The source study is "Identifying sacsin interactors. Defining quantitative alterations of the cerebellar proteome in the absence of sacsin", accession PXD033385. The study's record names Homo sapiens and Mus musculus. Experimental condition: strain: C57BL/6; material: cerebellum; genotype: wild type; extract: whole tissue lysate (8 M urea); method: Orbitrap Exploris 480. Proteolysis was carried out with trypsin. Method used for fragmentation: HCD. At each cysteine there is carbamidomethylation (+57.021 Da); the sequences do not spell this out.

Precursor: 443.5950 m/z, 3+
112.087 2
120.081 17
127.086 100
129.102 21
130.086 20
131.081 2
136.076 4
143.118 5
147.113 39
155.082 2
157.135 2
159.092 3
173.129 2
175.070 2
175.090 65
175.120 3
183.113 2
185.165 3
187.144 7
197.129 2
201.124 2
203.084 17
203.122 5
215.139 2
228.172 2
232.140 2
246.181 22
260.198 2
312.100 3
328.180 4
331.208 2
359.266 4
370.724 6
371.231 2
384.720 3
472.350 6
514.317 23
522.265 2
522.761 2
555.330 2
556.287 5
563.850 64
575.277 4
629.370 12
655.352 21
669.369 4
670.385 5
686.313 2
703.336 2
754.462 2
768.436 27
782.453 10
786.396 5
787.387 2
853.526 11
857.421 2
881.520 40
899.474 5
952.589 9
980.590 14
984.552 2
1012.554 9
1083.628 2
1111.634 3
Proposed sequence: AMVGRLNDLLVK
Probability: 99%
Other possibilities: none close
PTMs: none
Molecular formula: C58H105N17O16S
Theoretical neutral mass: 1327.7646 Da
Error: -1.1 ppm
Cleavages seen: 7 of 11
Taxon: Mus musculus
Neutral mass: 1327.763 Da
Assigned peaks: imm. R-NH3 (112.087); y1-H2O+ (129.102); y1-NH3+ (130.086); y1+ (147.113); a2+ (175.090); b2+ (203.084); y2-H2O+ (228.172); y2+ (246.181); y3+ (359.266); y4+ (472.350); y9++ (514.317); y10++ (563.850); y11++ (629.370); b8+ (857.421); y8-H2O+ (952.589)